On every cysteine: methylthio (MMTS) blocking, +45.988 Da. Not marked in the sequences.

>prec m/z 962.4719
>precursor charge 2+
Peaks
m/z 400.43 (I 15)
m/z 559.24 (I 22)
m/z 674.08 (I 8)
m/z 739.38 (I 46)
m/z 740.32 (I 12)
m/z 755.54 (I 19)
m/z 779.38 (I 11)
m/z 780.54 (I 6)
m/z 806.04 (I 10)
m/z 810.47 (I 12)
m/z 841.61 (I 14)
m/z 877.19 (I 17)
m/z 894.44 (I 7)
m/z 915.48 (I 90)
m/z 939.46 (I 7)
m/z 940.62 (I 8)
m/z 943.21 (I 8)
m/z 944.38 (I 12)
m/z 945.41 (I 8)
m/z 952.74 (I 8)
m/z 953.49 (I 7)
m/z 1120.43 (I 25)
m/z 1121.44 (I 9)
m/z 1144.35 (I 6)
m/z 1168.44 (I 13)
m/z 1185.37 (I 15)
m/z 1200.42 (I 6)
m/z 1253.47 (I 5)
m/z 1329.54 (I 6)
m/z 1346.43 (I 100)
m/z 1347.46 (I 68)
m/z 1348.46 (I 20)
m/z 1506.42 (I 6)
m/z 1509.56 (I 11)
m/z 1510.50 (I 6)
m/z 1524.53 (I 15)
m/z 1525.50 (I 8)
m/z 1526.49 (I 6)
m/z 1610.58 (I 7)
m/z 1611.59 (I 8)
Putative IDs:
- IGNIGTDENAEAPEIPQR: probable
Modified residues: none; Chemical formula: C80H130N24O31; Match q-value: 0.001; Organism: Bemisia tabaci; Measured neutral mass: 1922.929 Da
Peak identities:
| m/z | ion |
|---|---|
| 739.38 | y6 |
| 1185.37 | b12 |
| 400.43 | y3 |
| 1524.53 | b15 |
| 1168.44 | b12-NH3 |
| 810.47 | y7 |
| 740.32 | y6 isotope |
| 1509.56 | y14-NH3 |
| 1525.50 | b15 isotope |
| 939.46 | y8 |
| 1510.50 | y14-NH3 isotope |
| 1253.47 | y11 |

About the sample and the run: Sample: Bemisia tabaci. Sample conditions: material: whole adult insects; medium: cotton seedlings. Enzyme used for proteolysis: trypsin. Measured on LTQ Orbitrap Velos. Fragments were measured at unit resolution, so match them within 0.5 m/z.